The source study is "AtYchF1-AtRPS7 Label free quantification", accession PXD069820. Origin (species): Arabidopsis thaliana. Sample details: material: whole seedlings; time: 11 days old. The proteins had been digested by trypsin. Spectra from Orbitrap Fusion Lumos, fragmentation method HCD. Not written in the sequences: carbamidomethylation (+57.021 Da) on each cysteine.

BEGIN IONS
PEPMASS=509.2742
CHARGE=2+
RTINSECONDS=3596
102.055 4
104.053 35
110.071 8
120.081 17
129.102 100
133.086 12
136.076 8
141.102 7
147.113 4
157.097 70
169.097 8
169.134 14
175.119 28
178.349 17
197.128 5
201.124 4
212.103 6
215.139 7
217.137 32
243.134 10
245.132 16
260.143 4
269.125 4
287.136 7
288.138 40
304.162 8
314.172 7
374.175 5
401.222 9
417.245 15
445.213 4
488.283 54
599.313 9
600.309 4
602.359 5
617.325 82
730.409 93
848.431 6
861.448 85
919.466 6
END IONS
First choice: [Carbamyl]-IMLEAIER 90%
Modifications: carbamylation on the N-terminus; Formula: C43H76N12O14S; Matched intensity: 84%; Cleavages seen: 7 of 7; Residues whose order the peaks leave open: none
Fragment annotation: 102.055 = Imm-E | 104.053 = Imm-M | 129.102 = a1 | 157.097 = b1 | 175.119 = y1 | 215.139 = int(LE-CO) | 217.137 = int(ML-CO) | 243.134 = int(LE) | 245.132 = int(ML) | 260.143 = a2 | 287.136 = y2-NH3 | 288.138 = b2 | 304.162 = y2 | 314.172 = int(LEA) | 374.175 = int(MLE) | 401.222 = b3 | 417.245 = y3 | 445.213 = int(MLEA) | 488.283 = y4 | 599.313 = y5-H2O | 617.325 = y5 | 730.409 = y6 | 861.448 = y7